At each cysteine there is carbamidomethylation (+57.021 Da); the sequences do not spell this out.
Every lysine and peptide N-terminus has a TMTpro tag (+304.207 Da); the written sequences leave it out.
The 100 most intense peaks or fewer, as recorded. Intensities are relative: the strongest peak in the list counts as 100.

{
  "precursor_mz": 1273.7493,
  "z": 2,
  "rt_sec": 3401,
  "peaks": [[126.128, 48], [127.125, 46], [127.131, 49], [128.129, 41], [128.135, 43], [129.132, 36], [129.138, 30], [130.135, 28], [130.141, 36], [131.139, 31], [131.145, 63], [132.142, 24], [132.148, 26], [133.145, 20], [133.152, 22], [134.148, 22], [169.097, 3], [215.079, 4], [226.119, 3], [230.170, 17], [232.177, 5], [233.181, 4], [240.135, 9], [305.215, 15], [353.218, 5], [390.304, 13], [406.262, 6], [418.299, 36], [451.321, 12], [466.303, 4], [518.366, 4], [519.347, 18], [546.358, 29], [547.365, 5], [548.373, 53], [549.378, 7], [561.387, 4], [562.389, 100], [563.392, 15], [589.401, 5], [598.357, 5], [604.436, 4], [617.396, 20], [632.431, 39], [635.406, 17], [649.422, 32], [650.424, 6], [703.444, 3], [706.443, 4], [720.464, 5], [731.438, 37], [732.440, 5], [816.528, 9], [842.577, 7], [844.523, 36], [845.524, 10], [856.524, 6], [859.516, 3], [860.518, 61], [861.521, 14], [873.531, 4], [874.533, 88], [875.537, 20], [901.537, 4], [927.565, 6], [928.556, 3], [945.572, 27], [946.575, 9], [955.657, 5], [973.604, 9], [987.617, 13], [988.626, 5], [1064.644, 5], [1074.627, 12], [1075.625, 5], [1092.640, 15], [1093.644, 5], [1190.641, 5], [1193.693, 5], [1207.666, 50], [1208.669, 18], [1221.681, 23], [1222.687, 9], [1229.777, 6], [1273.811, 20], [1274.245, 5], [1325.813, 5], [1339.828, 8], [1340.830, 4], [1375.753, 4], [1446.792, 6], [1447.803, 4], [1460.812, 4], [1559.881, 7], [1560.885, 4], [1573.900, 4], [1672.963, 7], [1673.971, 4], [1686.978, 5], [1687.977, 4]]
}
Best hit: no confident match

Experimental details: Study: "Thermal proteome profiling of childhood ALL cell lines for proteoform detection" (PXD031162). Sampled organism(s): Homo sapiens. Sample details: material: cells; health: childhood B cell precursor acute lymphoblastic leukemia; extract: soluble protein after heat treatment; fraction: 56. Cleavage enzyme: trypsin. Measured on Q Exactive HF (HCD).